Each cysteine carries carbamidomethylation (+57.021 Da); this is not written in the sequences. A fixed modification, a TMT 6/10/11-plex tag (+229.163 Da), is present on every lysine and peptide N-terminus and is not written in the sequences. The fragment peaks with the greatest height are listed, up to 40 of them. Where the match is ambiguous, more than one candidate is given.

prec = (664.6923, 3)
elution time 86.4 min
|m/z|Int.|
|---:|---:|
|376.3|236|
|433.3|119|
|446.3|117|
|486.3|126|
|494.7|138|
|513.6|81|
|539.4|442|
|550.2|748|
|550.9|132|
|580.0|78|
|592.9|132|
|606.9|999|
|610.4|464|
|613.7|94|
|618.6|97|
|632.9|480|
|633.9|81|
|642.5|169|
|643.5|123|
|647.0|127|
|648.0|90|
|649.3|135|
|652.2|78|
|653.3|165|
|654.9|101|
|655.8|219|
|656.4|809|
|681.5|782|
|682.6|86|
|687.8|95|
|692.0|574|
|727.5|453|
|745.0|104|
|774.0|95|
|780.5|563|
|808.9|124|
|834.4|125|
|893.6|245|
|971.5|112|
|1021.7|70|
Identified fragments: 376.3 y1, 446.3 b2, 486.3 b6²⁺, 539.4 y2, 550.2 b7²⁺, 580.0 y8²⁺, 606.9 b8²⁺, 610.4 y3, 656.4 b9²⁺, 681.5 y4, 682.6 y4 isotope, 692.0 b10²⁺, 727.5 b11²⁺, 774.0 y11²⁺, 780.5 y5, 808.9 b12²⁺, 834.4 b5, 893.6 y6, 971.5 b6, 1021.7 y7
Peptide: TN(deam)EQMHQLVAAYK
P(correct): 0.90
Close rivals: TNEQ(deam)MHQLVAAYK (confidence 0.05)
Same sequence; the site is what is uncertain.
Precursor mass error: -0.1 ppm; Intensity explained: 72%; Protein match: Annexin A6 (ANXA6, P08133); Measured neutral mass: 1991.055 Da; Order not fixed by the main ion series: T1-N2, E3-M5

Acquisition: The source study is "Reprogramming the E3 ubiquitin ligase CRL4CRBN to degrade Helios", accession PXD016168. Sample origin: Homo sapiens. The sample: run type: fraction series; strain: Jurkat; material: cells; health: T-cell acute lymphoblastic leukemia cell line; time: 4 hours; tmt channels: vehicle (DMSO) x3, ALV1 1 µM, ALV2 1 µM; fraction: 24. Peptides were produced with trypsin as the protease. The spectra come from Orbitrap Fusion Lumos, and fragmentation was by CID. Fragments were measured at unit resolution, so match them within 0.5 m/z.